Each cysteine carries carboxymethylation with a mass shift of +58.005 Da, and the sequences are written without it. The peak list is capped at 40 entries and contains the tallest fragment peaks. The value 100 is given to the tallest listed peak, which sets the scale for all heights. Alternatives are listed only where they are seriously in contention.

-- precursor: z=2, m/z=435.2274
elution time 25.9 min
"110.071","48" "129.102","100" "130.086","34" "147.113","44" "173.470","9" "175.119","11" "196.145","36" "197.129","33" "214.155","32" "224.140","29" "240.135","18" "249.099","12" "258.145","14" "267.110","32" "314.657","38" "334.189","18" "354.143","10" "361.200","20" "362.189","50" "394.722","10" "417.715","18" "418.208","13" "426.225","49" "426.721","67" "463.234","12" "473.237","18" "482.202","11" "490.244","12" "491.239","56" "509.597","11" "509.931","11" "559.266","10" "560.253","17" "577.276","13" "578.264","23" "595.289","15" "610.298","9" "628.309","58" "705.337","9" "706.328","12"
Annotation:
m/z 147.113: y(1)
m/z 491.239: y(4)
m/z 628.309: y(5)
m/z 314.657: y(5)²⁺
m/z 595.289: b(5)
m/z 129.102: y(1)-H2O
m/z 130.086: y(1)-NH3
m/z 258.145: y(2)-NH3
m/z 473.237: y(4)-H2O
m/z 610.298: y(5)-H2O
m/z 224.140: b(2)-H2O
m/z 361.200: b(3)-H2O
m/z 362.189: b(3)-NH3
m/z 490.244: b(4)-H2O
m/z 577.276: b(5)-H2O
m/z 578.264: b(5)-NH3
m/z 705.337: b(6)-H2O
m/z 706.328: b(6)-NH3
m/z 214.155: a(2)
m/z 426.225: precursor-H2O²⁺
m/z 426.721: precursor-NH3²⁺
m/z 249.099: internal-HE-H2O
m/z 267.110: internal-HE
m/z 354.143: internal-HES
m/z 482.202: internal-HESQ
m/z 110.071: immonium H
Shortlist:
#1 QLHESQK (0.98)
Molecular formula: C36H60N12O13
Theoretical neutral mass: 868.4403 Da
Explained intensity: 78%
Cleavages seen: 4 of 6
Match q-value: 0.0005
Source protein: Src substrate cortactin (CTTN, Q14247)
Residues: 257-263
Protein's organism: Homo sapiens
Observed mass: 868.440 Da
Stretches of unproven order: Q1-L2, E4-S5

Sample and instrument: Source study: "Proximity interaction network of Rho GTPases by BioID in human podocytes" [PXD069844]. organism=Homo sapiens. Conditions of this sample: material: immortalized podocytes, streptavidin pulldown; treatment: BioID bait Rac1; genotype: nucleotide-free mutant. The peptides result from digestion with trypsin. What were the spectra measured on? Orbitrap Fusion.